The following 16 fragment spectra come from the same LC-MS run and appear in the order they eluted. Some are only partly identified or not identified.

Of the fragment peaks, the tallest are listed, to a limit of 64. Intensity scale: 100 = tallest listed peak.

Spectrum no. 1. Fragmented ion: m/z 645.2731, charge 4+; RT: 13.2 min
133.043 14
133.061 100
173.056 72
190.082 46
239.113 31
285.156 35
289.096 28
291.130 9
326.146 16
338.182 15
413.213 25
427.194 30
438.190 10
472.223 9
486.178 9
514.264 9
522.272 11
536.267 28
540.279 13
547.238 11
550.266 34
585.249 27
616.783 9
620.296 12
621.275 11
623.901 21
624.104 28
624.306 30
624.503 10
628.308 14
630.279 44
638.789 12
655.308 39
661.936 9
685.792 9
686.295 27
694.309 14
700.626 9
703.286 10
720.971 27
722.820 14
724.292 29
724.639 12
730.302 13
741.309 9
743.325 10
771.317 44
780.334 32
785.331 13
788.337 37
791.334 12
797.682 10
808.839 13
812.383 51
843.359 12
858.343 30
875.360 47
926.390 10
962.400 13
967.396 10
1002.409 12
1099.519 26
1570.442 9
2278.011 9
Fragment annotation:
- y1, 133.061
- y2-NH3, 173.056
- y8, 875.360
- y2, 190.082
- b11²⁺, 630.279
- y7-NH3, 771.317
- b6, 655.308
- y7, 788.337
- b10²⁺, 550.266
- b14²⁺, 780.334
- int. TH, 239.113
- y8-NH3, 858.343
- b4, 427.194
- int. C(cam)Q, 289.096
- b10, 1099.519
- b3, 326.146
- int. THV, 338.182
- imm. C(cam), 133.043
- y6, 628.308
- b13²⁺, 722.820
- b12²⁺, 694.309
- b15²⁺, 808.839
- b5, 540.279
- y9, 962.400
- b20³⁺, 730.302
- b16-H2O²⁺, 843.359
- y10-NH3, 1002.409
- b11-H2O²⁺, 621.275
- b5-H2O, 522.272
- y8²⁺, 438.190
- y3, 291.130
- int. SC(cam)TH, 486.178
- b12-NH3²⁺, 685.792
- b8²⁺, 472.223
Proposed sequence: STHTLDKC(cam)GVC(cam)QGDGSSC(cam)THVTGN (confidence 99%)
Mods: carbamidomethylation on C8, carbamidomethylation on C11 and carbamidomethylation on C18
Neutral mass: 2577.063 Da
Order not shown by the fragments: S1-H3, K7-C8, G9-V10, T19-H20

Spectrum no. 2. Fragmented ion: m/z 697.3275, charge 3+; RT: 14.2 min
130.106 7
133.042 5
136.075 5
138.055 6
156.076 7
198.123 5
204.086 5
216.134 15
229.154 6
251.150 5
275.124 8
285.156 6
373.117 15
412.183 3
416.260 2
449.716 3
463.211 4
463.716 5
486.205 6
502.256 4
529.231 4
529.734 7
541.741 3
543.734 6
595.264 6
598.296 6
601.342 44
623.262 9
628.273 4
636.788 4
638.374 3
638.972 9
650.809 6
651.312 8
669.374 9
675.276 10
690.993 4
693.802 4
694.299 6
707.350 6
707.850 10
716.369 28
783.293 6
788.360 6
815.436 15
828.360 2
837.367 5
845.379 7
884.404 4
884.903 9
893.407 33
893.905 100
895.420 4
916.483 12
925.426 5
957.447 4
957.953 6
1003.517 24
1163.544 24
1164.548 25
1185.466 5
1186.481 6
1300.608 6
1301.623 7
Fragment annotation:
- y17³⁺, 638.972
- y11 M+1, 1301.623
- y11, 1300.608
- imm. Y, 136.075
- y8-H2O, 925.426
- p-H2O³⁺, 690.993
Proposed sequence: SSSTQANLEIDSLYEGIDF via the M+1 peak (confidence 45%); alternatively SKGQNDEENTQEAPQMKR (confidence 5%)
Neutral mass: 2088.961 Da (M+1 peak)

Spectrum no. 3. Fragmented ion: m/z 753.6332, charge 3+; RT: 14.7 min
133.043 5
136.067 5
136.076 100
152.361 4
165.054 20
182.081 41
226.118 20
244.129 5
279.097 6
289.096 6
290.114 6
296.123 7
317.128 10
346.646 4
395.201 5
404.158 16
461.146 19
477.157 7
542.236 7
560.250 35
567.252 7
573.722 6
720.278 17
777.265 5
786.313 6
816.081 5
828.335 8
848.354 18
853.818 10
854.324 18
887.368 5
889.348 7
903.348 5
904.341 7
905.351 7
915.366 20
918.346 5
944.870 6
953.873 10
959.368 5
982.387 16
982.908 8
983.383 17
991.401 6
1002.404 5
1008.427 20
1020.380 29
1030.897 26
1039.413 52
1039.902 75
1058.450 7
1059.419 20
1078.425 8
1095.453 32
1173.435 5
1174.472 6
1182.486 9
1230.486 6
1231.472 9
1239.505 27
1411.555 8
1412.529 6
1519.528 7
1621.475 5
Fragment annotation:
- imm. Y, 136.076
- b19²⁺, 1039.413
- y1, 182.081
- b5, 560.250
- y9, 1095.453
- b9, 1020.380
- y11, 1239.505
- b19-NH3²⁺, 1030.897
- b2-H2O, 226.118
- y8, 1008.427
- int. C(cam)QGD, 461.146
- b15²⁺ M+1, 854.324
- b6, 720.278
- b18²⁺, 982.387
- b3, 404.158
- b17²⁺, 953.873
- b15²⁺, 853.818
- int. C(cam)GV, 317.128
- y10, 1182.486
- y9-NH3, 1078.425
- y13, 1411.555
- b5-H2O, 542.236
- y2, 296.123
- b8, 905.351
- int. C(cam)GVC(cam), 477.157
- b11-H2O²⁺, 573.722
- int. C(cam)Q, 289.096
- b17-H2O²⁺, 944.870
- y2-NH3, 279.097
- y8-NH3, 991.401
- b16²⁺, 903.348
- int. TH(cam)V, 395.201
- b2, 244.129
- imm. C(cam), 133.043
Proposed sequence: DKC(cam)GVC(cam)QGDGSSC(cam)TH(cam)VTGNY (confidence 75%)
Neutral mass: 2257.878 Da

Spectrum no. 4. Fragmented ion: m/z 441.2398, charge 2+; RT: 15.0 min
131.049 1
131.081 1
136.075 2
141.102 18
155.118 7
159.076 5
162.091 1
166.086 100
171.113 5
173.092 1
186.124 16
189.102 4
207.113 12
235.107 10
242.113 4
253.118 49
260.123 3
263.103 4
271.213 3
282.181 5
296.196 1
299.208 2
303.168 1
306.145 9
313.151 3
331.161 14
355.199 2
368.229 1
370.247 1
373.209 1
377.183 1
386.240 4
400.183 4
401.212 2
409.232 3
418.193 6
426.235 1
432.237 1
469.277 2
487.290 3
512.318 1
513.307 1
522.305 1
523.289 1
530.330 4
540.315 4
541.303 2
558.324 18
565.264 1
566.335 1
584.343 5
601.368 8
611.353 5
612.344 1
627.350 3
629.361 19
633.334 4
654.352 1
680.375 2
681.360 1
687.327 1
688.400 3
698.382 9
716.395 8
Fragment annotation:
- y1, 166.086
- y2, 253.118
- b6, 629.361
- b5, 558.324
- b1, 186.124
- int. STAA, 331.161
- y2-H2O, 235.107
- b7-H2O, 698.382
- y3-H2O, 306.145
- b7, 716.395
- a6, 601.368
- b6-H2O, 611.353
- int. AS, 159.076
- b2-NH3, 282.181
- b5-H2O, 540.315
- a5, 530.330
- int. STA-H2O, 242.113
- b3, 386.240
- a7, 688.400
- b4, 487.290
- a2, 271.213
- int. STA, 260.123
- b4-H2O, 469.277
- b2, 299.208
- b5-NH3, 541.303
- b3-H2O, 368.229
- int. AS-CO, 131.081
- y4-H2O, 377.183
- p-H2O²⁺, 432.237
- int. LSTA, 373.209
- y6-H2O, 565.264
- int. TA, 173.092
Proposed sequence: (cam)-KLSTAASF (confidence 55%); alternatively K(cam)LSTAASF (confidence 35%)
Neutral mass: 880.465 Da

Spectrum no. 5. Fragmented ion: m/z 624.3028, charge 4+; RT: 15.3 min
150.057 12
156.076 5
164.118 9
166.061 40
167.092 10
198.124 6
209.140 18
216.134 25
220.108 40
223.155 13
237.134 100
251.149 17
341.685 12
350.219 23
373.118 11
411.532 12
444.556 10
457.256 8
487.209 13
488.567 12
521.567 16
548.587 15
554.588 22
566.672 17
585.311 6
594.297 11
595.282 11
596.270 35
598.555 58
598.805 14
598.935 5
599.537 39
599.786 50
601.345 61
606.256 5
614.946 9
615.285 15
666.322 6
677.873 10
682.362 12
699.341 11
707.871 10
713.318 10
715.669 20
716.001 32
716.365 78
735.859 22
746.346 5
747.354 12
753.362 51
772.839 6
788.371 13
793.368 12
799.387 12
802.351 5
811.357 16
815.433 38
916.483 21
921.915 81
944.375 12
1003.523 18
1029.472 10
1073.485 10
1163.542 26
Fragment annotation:
- b2, 237.134
- y15²⁺, 921.915
- y6, 716.365
- y5, 601.345
- y19³⁺, 753.362
- y20⁴⁺ M+1, 599.786
- y20⁴⁺, 599.537
- y7, 815.433
- y18³⁺ M+1, 716.001
- y10, 1163.542
- int. SK, 216.134
- b3, 350.219
- y12²⁺, 735.859
- y8, 916.483
- y18³⁺, 715.669
- y9, 1003.523
- a2, 209.140
- int. HI, 251.149
- y15³⁺ M+1, 615.285
- b20³⁺, 788.371
- int. HI-CO, 223.155
- y13²⁺, 793.368
- int. PC(cam)D, 373.118
- y6-NH3, 699.341
- y17²⁺, 1029.472
- b11³⁺, 444.556
- y15³⁺, 614.946
- int. SK-H2O, 198.124
- b11²⁺, 666.322
- b12²⁺, 746.346
Proposed sequence: VHISSKPC(cam)DLH(cam)C(cam)STVDGQRQL (confidence 70%)
Neutral mass: 2493.182 Da

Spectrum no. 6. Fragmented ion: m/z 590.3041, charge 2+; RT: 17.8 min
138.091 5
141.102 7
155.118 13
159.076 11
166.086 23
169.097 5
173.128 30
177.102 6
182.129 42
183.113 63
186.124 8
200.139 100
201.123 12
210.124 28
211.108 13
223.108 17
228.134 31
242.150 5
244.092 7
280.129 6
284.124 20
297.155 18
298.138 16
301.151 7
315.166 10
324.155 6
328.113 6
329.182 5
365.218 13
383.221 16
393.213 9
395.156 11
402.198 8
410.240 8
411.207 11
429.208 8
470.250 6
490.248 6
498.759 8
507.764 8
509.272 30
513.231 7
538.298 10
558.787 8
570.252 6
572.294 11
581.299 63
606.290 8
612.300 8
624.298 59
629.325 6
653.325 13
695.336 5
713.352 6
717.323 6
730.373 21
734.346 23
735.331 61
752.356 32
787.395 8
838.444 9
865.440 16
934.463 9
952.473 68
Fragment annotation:
- a2, 200.139
- y8, 952.473
- p-H2O²⁺, 581.299
- int. SL-H2O, 183.113
- y6-NH3, 735.331
- y5, 624.298
- y6, 752.356
- b2, 228.134
- int. SL-CO, 173.128
- y4, 509.272
- b2-H2O, 210.124
- y1, 166.086
- y6-H2O, 734.346
- b3-H2O, 297.155
- y2, 223.108
- y7, 865.440
- b3-NH3, 298.138
- b6-H2O, 653.325
- b2-NH3, 211.108
- int. SL, 201.123
- int. TG, 159.076
- b3, 315.166
- b5-H2O, 538.298
- b7-H2O, 838.444
- y8-H2O, 934.463
- int. DK(cam)T, 402.198
- b9-H2O²⁺, 498.759
- y5-H2O, 606.290
- b9²⁺, 507.764
- int. QDK(cam), 429.208
- b4-H2O, 410.240
- int. DK(cam), 301.151
- int. QD, 244.092
- b8-H2O²⁺, 470.250
- y3, 324.155
- int. SLQ, 329.182
- int. LQ, 242.150
Proposed sequence: QVSLQDK(cam)TGF (confidence 75%)
Neutral mass: 1178.594 Da

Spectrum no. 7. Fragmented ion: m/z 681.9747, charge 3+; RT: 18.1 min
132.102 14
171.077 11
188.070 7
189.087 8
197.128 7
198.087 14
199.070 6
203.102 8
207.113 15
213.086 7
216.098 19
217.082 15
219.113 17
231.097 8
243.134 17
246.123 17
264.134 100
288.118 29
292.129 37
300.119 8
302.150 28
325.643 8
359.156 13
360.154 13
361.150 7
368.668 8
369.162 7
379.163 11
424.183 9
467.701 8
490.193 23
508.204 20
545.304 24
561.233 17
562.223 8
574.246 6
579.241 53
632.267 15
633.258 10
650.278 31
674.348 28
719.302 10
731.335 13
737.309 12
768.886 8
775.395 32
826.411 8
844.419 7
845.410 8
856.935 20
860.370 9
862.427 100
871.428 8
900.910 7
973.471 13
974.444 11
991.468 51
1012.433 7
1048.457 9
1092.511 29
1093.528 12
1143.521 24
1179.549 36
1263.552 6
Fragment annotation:
- a2, 264.134
- y7, 862.427
- b5, 579.241
- y8, 991.468
- b2, 292.129
- y10, 1179.549
- y6, 775.395
- b6, 650.278
- int. SEA, 288.118
- y9, 1092.511
- y5, 674.348
- y4, 545.304
- b4-H2O, 490.193
- b4, 508.204
- int. SQ, 216.098
- b5-H2O, 561.233
- y2-H2O, 243.134
- b6-H2O, 632.267
- int. SE, 217.082
- int. SQ-H2O, 198.087
- y1, 132.102
- int. SEAA, 359.156
- b7, 737.309
- int. ST-H2O, 171.077
- y8-NH3, 974.444
- b3, 379.163
- b7-H2O, 719.302
- int. TE-CO, 203.102
- int. ST, 189.087
- int. TE, 231.097
- int. TE-H2O, 213.086
- y7-H2O, 844.419
- b3-H2O, 361.150
- int. SE-H2O, 199.070
Proposed sequence: (cam)-SFSEAASQSTESTERQEL (confidence 70%)
Neutral mass: 2042.902 Da

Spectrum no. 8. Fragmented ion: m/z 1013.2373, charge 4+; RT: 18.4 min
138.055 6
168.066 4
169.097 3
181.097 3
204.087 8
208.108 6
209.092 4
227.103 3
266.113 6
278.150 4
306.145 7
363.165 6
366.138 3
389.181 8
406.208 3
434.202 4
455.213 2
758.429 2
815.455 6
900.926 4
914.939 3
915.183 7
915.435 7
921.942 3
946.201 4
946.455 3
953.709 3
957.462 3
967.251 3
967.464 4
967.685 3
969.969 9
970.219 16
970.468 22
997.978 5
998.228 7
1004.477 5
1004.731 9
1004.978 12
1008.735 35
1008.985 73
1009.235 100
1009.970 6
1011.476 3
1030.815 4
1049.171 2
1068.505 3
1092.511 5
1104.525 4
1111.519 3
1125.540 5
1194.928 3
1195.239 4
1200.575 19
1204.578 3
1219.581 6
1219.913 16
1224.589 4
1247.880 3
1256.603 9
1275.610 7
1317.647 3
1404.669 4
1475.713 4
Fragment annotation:
- p-NH3⁴⁺ M+1, 1009.235
- p-NH3⁴⁺, 1008.985
- p-H2O⁴⁺, 1008.735
- y34³⁺ M+1, 1219.913
- b3-NH3, 306.145
- y36³⁺, 1275.610
- y34³⁺, 1219.581
- b2-H2O, 208.108
- y8, 815.455
- b2-NH3, 209.092
- y15, 1475.713
- y14, 1404.669
- y10, 1104.525
- y29³⁺, 1011.476
- b18-NH3²⁺, 957.462
- y13, 1317.647
- y18²⁺, 946.455
- y7, 758.429
- y30³⁺, 1049.171
Proposed sequence: QPPAPE(cam)VELGPSRGQESNEVC(cam)KQASGGVC(cam)EGPPRGKGF (confidence 5%); alternatively QPPAPEVE(cam)LGPSRGQESNEVC(cam)KQASGGVC(cam)EGPPRGKGF (confidence 5%); alternatively QPPAPEVELGPSRGQESNEVC(cam)K(cam)QASGGVC(cam)EGPPRGKGF (confidence 5%); alternatively QPPAPEVELGPSRGQE(cam)SNEVC(cam)KQASGGVC(cam)EGPPRGKGF (confidence 5%)
Neutral mass: 4048.920 Da

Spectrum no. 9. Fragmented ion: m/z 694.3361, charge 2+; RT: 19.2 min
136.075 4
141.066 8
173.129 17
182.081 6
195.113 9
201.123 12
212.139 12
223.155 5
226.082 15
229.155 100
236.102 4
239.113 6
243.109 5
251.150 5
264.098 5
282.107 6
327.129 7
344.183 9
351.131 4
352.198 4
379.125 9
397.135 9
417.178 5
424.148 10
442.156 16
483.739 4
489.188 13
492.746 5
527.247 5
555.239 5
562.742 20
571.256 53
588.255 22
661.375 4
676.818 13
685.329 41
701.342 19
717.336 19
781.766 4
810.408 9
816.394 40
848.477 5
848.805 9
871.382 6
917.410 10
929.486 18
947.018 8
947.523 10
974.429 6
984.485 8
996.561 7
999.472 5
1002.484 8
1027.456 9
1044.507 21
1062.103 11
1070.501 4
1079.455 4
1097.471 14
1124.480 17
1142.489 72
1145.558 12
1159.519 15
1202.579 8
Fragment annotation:
- y2, 229.155
- b10-NH3, 1142.489
- b10-H2O²⁺, 571.256
- p-H2O²⁺, 685.329
- y7, 816.394
- y6, 717.336
- y8, 929.486
- b4-NH3, 442.156
- b10, 1159.519
- b2-NH3, 226.082
- int. RGC(cam)D, 489.188
- y10, 1145.558
- b7-NH3, 810.408
- b9-NH3, 1027.456
- y3, 344.183
- y11, 1202.579
- b3-NH3, 327.129
- b2, 243.109
- b5-NH3, 555.239
Proposed sequence: (cam)-QGTDIVRGC(cam)DPL (confidence 30%)
Neutral mass: 1386.658 Da

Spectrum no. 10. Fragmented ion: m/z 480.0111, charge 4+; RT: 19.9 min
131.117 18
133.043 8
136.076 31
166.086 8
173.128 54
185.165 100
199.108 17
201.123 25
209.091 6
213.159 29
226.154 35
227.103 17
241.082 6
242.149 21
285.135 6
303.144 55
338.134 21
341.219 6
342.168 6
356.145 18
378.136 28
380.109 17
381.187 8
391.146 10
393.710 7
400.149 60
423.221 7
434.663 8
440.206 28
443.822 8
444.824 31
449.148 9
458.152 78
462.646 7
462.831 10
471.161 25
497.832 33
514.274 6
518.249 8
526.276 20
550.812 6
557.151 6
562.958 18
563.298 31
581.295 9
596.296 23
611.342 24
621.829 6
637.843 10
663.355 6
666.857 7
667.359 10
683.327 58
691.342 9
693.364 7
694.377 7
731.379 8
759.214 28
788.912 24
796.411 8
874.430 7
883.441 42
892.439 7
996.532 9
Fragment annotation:
- a2, 185.165
- y6, 683.327
- y2, 303.144
- y8, 883.441
- b2, 213.159
- y3, 440.206
- y14²⁺, 788.912
- y11²⁺, 611.342
- y5, 596.296
- int. PEE-H2O, 338.134
- y14³⁺, 526.276
- int. PEE, 356.145
- y12-NH3²⁺, 667.359
- y9, 996.532
- int. PEEPK, 581.295
- y1, 166.086
- int. SGVH, 381.187
- y7, 796.411
- y13-H2O²⁺, 731.379
- int. PEEPKI, 694.377
- y12-H2O²⁺, 666.857
- y6²⁺, 342.168
- y2-H2O, 285.135
- b3, 341.219
Proposed sequence: VLQPEEPKISLSGVHHF (confidence 99%)
Mods: none
Neutral mass: 1916.015 Da
Order not shown by the fragments: V1-L2, P4-E6, P7-K8, G13-V14

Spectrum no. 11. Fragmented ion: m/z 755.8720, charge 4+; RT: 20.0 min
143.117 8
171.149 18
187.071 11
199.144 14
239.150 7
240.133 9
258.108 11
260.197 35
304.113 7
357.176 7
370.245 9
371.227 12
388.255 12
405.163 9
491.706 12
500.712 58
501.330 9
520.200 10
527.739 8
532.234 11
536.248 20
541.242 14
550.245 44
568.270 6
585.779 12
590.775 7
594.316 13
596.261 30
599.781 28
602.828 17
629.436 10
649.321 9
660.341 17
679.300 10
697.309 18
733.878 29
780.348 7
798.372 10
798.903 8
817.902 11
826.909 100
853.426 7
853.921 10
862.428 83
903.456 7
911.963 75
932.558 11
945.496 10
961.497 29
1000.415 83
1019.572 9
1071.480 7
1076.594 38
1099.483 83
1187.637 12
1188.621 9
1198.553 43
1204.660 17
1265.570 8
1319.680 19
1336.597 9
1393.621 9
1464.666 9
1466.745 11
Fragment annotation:
- y15²⁺, 826.909
- y16²⁺, 862.428
- b10, 1000.415
- b11, 1099.483
- y17²⁺, 911.963
- b10²⁺, 500.712
- b11²⁺, 550.245
- b12, 1198.553
- y10, 1076.594
- y2, 260.197
- b6, 596.261
- y18²⁺, 961.497
- y13²⁺, 733.878
- b12²⁺, 599.781
- y12, 1319.680
- b7, 697.309
- int. VV-CO, 171.149
- y11²⁺, 602.828
- y12²⁺, 660.341
- y11, 1204.660
- int. VV, 199.144
- b11-H2O²⁺, 541.242
- y11-NH3²⁺, 594.316
- y3-NH3, 371.227
- b10-H2O²⁺, 491.706
- y3, 388.255
- y11-NH3, 1187.637
- int. AGE, 258.108
- int. GE, 187.071
- y15-H2O²⁺, 817.902
- y13, 1466.745
- y5, 629.436
- b7-H2O, 679.300
- y16-NH3²⁺, 853.921
- int. EFDQ, 520.200
- y9, 1019.572
- y3-H2O, 370.245
- int. TTSD, 405.163
- int. TSD, 304.113
- b12-H2O²⁺, 590.775
- int. VAGE, 357.176
- b8-H2O, 780.348
- y17-NH3²⁺, 903.456
- y16-H2O²⁺, 853.426
- a6, 568.270
Proposed sequence: AAHC(cam)GVTTSDVVVAGEFDQGSSSEKIQKL (confidence 99%)
Mods: carbamidomethylation on C4
Neutral mass: 3019.459 Da
Order not shown by the fragments: A1-V6, T8-D10, G15-E16, S21-E24, K25-I26, K28-L29

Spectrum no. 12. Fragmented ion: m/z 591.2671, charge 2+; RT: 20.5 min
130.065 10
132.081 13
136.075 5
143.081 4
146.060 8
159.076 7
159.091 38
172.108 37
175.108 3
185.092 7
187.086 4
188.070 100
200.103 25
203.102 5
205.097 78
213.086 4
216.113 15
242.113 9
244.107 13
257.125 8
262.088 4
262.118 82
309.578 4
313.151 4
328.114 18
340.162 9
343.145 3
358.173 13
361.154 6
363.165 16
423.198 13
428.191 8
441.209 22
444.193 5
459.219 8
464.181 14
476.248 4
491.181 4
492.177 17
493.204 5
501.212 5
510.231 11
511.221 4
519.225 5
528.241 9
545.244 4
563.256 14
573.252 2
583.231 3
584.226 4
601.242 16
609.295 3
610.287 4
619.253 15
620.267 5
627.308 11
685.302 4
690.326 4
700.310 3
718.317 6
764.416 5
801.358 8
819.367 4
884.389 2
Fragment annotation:
- y2, 262.118
- y1, 205.097
- imm. W, 159.091
- a2, 172.108
- b2, 200.103
- b5-H2O, 441.209
- b6-H2O, 601.242
- y3, 363.165
- b6, 619.253
- b4, 358.173
- y2-H2O, 244.107
- b4-H2O, 340.162
- b8-H2O, 801.358
- b5, 459.219
- b3, 257.125
- int. TT-H2O, 185.092
- int. GT, 159.076
- int. TC(cam)V, 361.154
- b7, 718.317
- int. TT, 203.102
- a7, 690.326
- b8, 819.367
- y1-H2O, 187.086
- int. TC(cam)V-H2O, 343.145
- b7-H2O, 700.310
- int. TT-CO, 175.108
Proposed sequence: (cam)-AAGTTC(cam)VTTGW (confidence 75%)
Neutral mass: 1180.520 Da

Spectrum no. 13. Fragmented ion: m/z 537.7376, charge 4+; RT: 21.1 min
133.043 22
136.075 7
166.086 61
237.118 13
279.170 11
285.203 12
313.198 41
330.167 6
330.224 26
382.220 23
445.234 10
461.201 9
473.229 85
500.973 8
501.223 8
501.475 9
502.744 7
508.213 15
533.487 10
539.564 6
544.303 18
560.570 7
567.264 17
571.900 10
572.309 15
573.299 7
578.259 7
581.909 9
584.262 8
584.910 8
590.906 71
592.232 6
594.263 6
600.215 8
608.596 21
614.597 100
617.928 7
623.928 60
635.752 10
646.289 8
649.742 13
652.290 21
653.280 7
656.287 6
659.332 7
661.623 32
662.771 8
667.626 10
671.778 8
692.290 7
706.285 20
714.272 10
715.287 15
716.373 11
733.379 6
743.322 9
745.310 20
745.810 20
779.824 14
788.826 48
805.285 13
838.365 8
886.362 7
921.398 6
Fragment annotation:
- b4, 473.229
- b16³⁺, 590.906
- y1, 166.086
- b17³⁺, 623.928
- y14²⁺, 788.826
- b3, 313.198
- b18³⁺, 661.623
- imm. C(cam), 133.043
- y13²⁺ M+1, 745.810
- y13²⁺, 745.310
- b10²⁺, 567.264
- y14-H2O²⁺, 779.824
- y7, 805.285
- b4²⁺, 237.118
- a3, 285.203
- y2, 279.170
- a4, 445.234
- b15³⁺, 571.900
- p-NH3⁴⁺, 533.487
- y15²⁺, 838.365
- b6, 659.332
- b9²⁺, 502.744
- b6²⁺, 330.167
Proposed sequence: RGVC(cam)VSGKC(cam)EPIGC(cam)DGVLF with a calcium ion in place of two protons (+37.947 Da) (unlocalised) (confidence 90%)
Neutral mass: 2146.921 Da

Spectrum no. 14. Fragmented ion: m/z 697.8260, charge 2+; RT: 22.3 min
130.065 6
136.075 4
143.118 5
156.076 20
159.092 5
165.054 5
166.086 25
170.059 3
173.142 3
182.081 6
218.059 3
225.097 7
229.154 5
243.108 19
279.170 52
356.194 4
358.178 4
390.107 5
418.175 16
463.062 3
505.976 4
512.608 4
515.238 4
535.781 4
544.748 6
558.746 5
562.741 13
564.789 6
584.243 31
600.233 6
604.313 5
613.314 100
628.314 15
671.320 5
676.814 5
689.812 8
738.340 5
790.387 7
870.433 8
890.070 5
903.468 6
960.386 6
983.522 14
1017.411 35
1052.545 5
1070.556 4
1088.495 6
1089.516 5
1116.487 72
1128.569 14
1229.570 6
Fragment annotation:
- b10, 1116.487
- y2, 279.170
- b9, 1017.411
- y1, 166.086
- b3, 418.175
- b5, 628.314
- y10-H2O, 1088.495
- b11, 1229.570
- b8, 960.386
- int. GC(cam)DG, 390.107
- b10²⁺, 558.746
- b4, 515.238
Proposed sequence: KC(cam)EPIGC(cam)DGVLF (confidence 99%)
Mods: carbamidomethylation on C2 and carbamidomethylation on C7
Neutral mass: 1393.637 Da
Order not shown by the fragments: K1-E3, G6-D8

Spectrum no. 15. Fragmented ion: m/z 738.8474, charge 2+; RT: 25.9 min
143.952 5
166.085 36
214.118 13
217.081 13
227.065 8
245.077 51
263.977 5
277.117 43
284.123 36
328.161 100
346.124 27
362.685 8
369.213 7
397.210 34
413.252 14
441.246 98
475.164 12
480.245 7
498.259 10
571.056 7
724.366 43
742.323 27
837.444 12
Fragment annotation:
- b3, 328.161
- b4, 441.246
- int. ED, 245.077
- b7, 724.366
- y2-H2O, 277.117
- int. PAD, 284.123
- y1, 166.085
- int. LPAD, 397.210
- int. TED, 346.124
- a4, 413.252
- int. ED-CO, 217.081
- b2, 214.118
- int. TEDE, 475.164
- b8, 837.444
- int. PADIT, 498.259
- int. ED-H2O, 227.065
Proposed sequence: (cam)-VGNLPADITEDEF (confidence 75%)
Neutral mass: 1475.680 Da

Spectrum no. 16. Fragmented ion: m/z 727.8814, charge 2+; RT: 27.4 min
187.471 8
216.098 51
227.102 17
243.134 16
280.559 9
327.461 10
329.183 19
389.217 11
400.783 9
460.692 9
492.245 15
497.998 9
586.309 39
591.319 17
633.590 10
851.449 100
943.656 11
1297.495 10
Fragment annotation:
- y8, 851.449
- b2, 216.098
- y5, 586.309
- b3, 329.183
- int. PE, 227.102
- y2-H2O, 243.134
- int. PPAPE, 492.245
- int. QLF, 389.217
Proposed sequence: SQLFQPPAPEVEL (confidence 90%)
Mods: none
Neutral mass: 1453.748 Da
Order not shown by the fragments: S1-Q2, F4-Q5, P6-A8, P9-L13

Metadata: Organism: Mus musculus. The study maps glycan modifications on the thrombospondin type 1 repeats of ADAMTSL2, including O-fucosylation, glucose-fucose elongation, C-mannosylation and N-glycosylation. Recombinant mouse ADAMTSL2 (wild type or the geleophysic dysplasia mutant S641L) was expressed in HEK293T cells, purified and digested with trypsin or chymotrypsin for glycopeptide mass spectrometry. Sample details: strain: HEK293T (expression host); material: purified recombinant ADAMTSL2-Myc-6xHis protein. The digestion used chymotrypsin. Instrument: Q Exactive, HCD.